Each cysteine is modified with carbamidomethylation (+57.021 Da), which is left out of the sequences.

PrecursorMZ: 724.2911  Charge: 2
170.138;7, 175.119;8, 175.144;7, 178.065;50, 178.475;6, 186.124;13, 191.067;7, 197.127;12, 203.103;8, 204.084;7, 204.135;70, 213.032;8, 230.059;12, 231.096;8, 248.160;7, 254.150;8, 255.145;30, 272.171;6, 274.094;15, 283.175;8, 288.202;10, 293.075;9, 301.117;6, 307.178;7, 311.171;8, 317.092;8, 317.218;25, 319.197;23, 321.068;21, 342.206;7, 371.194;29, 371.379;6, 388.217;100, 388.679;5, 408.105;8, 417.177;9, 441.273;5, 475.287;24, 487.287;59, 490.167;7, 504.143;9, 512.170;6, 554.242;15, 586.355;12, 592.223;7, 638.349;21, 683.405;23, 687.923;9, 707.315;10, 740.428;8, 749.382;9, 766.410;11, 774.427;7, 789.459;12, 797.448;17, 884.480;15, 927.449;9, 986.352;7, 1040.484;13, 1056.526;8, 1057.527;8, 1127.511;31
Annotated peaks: {"204.135": "y2", "1127.511": "y10", "317.218": "y3", "475.287": "y5", "321.068": "b2", "638.349": "y6", "1040.484": "y9", "186.124": "y2-H2O", "766.410": "y7", "293.075": "a2", "749.382": "y7-NH3", "490.167": "int SNCQ"}
Proposed peptide: CCSNCQYSAIGK (prob. 0.99)
Precursor mass error: -0.9 ppm
Explained intensity: 27%
Bonds covered: 7 of 11
Protein match: Disintegrin and metalloproteinase domain-containing protein 2 (ADAM2, A0A8U0NW55)
Protein positions: 430-441
Precursor neutral mass: 1446.568 Da

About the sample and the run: Species of origin: Mustela nigripes. The sample: material: semen (pooled by diet group); method: C18 nanoLC 60 min, Orbitrap Exploris 480, data-dependent acquisition. Digested with trypsin.